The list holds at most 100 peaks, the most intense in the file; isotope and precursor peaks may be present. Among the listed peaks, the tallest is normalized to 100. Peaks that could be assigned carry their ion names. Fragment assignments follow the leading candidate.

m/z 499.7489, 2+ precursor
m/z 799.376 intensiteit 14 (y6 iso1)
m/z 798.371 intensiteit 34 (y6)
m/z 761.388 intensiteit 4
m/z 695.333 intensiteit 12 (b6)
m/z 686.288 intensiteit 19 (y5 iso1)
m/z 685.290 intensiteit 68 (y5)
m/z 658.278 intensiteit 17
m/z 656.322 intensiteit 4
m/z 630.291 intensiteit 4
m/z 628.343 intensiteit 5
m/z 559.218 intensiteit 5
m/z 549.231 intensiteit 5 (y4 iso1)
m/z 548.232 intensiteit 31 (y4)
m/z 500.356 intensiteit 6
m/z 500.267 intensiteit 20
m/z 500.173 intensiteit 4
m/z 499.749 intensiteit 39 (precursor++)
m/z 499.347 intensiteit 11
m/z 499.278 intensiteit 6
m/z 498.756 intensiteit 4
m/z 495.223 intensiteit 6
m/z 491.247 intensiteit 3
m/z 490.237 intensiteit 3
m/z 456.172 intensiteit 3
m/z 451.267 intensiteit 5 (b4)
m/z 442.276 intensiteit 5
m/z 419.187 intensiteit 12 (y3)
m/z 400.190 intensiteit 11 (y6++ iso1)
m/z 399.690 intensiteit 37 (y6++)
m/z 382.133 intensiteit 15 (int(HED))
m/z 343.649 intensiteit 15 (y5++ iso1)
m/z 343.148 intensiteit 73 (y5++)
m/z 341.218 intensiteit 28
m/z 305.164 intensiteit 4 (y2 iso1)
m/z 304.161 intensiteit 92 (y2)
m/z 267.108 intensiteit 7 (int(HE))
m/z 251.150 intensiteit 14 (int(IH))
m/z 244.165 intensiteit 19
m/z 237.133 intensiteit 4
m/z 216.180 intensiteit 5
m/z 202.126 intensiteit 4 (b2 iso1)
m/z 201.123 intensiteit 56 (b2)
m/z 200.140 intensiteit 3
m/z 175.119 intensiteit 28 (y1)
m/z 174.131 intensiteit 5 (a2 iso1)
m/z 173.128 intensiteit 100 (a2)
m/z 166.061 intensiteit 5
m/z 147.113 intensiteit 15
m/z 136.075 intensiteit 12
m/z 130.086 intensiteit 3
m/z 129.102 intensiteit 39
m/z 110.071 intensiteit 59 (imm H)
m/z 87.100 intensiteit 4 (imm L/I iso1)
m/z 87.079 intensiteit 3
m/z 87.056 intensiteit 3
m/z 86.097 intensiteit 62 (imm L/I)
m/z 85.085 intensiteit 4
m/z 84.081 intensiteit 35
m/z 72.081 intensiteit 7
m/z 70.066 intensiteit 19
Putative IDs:
#1 SIIHEDER (prob. 99%)
Modified residues: none; Molecular formula: C41H67N13O16; Mass error: +0.4 ppm; Explained intensity: 72%; Protein match: COP9 signalosome complex subunit 4 (A0A7M7G989); Protein positions: 219-226

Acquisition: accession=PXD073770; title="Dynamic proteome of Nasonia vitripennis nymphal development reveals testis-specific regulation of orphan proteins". The sample comes from Nasonia vitripennis. The sample was digested using trypsin. MS instrument: Q Exactive HF.